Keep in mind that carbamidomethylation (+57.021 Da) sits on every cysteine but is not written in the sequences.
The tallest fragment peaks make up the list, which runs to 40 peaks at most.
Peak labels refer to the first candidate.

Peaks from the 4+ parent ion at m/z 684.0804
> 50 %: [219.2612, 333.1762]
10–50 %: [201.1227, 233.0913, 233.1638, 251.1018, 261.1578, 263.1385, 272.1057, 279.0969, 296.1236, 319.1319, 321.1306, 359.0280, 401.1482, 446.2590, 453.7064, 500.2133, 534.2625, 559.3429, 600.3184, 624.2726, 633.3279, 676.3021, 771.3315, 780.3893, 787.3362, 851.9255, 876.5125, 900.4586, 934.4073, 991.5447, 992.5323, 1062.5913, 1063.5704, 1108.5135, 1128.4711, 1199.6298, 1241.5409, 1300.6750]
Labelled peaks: 333.1762 (y3 +GEK), 446.2590 (y4 +I), 559.3429 (y5 +L), 876.5125 (y8 +GFL), 991.5447 (y9 +D), 1062.5913 (y10 +A), 1199.6298 (y11 +H), 600.3184 (y11 2+), 1300.6750 (y12 +T), 851.9255 (y15 2+ +CE[Methyl]V), 900.4586 (y16 2+ +P), 279.0969 (b2 +YD), 787.3362 (b7), 934.4073 (b8 +F), 251.1018 (a2), 201.1227 (int(VT)), 233.1638 (int(FL-CO)), 261.1578 (int(FL)), 401.1482 (int(PCE[Methyl])), 500.2133 (int(PCE[Methyl]V))
Plausible peptides:
* YDSVHGQFPCE[Methyl]VTHADGFLLIGEK | probable
PTMs: methylation on E11
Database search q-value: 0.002
Measured neutral mass: 2732.292 Da
Stretches of unproven order: Y1-D2, S3-Q7, C10-V12, G17-L19, G22-K24

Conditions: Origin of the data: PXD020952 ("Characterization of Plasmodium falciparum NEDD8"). The sample under study is from Plasmodium falciparum D10. Conditions of this sample: strain: D10; material: asexual erythrocytic stage parasites (saponin-isolated); genotype: expressing HA-tagged PfNEDD8; treatment: anti-HA immunoprecipitation; medium: RPMI1640-albumax in human erythrocytes; time: asynchronous culture; extract: anti-HA immunoprecipitate, in-gel trypsin digest. For digestion, trypsin was used. Acquisition details: instrument Q Exactive HF, fragmentation HCD.